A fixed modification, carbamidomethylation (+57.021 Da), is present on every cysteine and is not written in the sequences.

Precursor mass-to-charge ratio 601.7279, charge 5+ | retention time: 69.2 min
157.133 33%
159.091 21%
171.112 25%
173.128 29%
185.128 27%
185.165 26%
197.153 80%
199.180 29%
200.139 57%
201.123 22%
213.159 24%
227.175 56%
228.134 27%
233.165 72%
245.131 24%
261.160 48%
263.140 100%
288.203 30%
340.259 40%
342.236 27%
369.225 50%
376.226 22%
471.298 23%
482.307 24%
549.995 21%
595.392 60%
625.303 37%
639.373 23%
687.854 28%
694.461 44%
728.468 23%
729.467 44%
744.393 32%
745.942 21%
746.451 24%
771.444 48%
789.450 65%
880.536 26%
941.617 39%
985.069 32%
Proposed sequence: EATACTFALAYGSAVKQINKWVLLPPR
ID confidence: 0.90
Modified residues: only the fixed ones
Calculated mass: 3003.6004 Da
Error: +0.9 ppm
Matched intensity: 19%
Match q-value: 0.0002
Precursor neutral mass: 3003.603 Da
Order taken from the database: E1-A10, Y11-V15, K16-K20, P25-R27
Matched peaks: {"159.091": "imm W", "369.225": "y3", "482.307": "y4", "595.392": "y5", "694.461": "y6", "746.451": "y12++", "880.536": "y7", "985.069": "y17++"}

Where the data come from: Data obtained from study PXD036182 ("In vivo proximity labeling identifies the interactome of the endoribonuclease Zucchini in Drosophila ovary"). The sample under study is from Drosophila melanogaster. TurboID proximity labeling in Drosophila ovaries was used to map the proximal proteome of the piRNA biogenesis endoribonuclease Zucchini (Zuc). Biotinylated peptides from ovaries expressing Zuc-TurboID were compared with a control TurboID construct, here a nuclear export signal (NES) TurboID. Recorded for this sample: material: ovary; genotype: transgenic Zucchini-TurboID; treatment: bait: Zucchini-TurboID; extract: streptavidin-enriched biotinylated peptides. The proteins underwent trypsin digestion. Instrument: Orbitrap Eclipse (fragmentation by HCD).